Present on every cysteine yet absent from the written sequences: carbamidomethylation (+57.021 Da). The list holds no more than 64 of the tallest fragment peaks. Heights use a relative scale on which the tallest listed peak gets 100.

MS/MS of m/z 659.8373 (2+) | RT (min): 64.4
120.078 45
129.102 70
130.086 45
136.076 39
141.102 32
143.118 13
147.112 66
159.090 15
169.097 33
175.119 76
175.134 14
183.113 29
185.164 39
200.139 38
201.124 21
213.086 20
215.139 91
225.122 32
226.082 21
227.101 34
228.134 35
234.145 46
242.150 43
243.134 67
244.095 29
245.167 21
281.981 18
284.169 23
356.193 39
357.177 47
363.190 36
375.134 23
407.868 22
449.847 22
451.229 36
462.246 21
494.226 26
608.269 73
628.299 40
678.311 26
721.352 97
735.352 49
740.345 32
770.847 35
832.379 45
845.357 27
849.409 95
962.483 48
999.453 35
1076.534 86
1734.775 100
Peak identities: 147.11 [y1 +K], 234.15 [y2 +S], 363.19 [y3 +E], 494.23 [y4 +M], 608.27 [y5 +N], 721.35 [y6 +I], 849.41 [y7 +Q], 962.48 [y8 +L], 1076.53 [y9 +N], 243.13 [b2 +LE], 357.18 [b3 +N], 129.10 [y1-H2O], 130.09 [y1-NH3], 832.38 [y7-NH3], 225.12 [b2-H2O], 215.14 [a2], 200.14 [int. NL-CO], 228.13 [int. NL], 242.15 [int. LQ], 356.19 [int. NLQ], 375.13 [int. NME]
What it could be:
1. LENLQINMESK (0.99)
Mods: none
Monoisotopic mass: 1317.6599 Da
Intensity explained: 54%
Bonds covered: 9 of 10
Observed mass: 1317.660 Da
Stretches of unproven order: L1-E2

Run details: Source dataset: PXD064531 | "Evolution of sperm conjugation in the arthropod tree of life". Sample conditions: organism: Cuerna striata; material: spermatostyles (pooled from several males); extract: SDS-PAGE gel slice, in-gel tryptic digest; fraction: gel slice 3. Proteins were cut into peptides with trypsin. Which instrument? Orbitrap Fusion Lumos.